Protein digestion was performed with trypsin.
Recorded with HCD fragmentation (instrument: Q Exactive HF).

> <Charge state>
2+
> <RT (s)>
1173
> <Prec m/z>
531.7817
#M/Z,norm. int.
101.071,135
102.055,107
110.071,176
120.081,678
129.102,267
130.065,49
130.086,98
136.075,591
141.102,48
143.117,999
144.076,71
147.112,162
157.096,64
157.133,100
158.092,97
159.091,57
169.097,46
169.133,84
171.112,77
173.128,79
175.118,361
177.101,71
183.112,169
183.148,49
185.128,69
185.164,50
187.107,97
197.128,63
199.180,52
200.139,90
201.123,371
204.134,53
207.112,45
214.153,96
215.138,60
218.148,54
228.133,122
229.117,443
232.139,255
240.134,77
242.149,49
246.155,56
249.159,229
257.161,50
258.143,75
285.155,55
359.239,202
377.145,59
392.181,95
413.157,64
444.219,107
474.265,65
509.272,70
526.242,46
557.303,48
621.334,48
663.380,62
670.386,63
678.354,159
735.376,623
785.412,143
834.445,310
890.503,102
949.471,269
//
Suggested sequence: IDVGGFDIAR 99%
Theoretical neutral mass: 1061.5506 Da
Mass error: -1.6 ppm
Cleavages seen: 9 of 9
Observed mass: 1061.549 Da
Annotated peaks: 120.08 = imm F, 158.09 = y1-NH3, 175.12 = y1, 201.12 = a2, 229.12 = b2, 246.16 = y2, 359.24 = y3, 377.15 = GGFD internal, 474.27 = y4, 621.33 = y5, 678.35 = y6, 735.38 = y7, 834.45 = y8, 949.47 = y9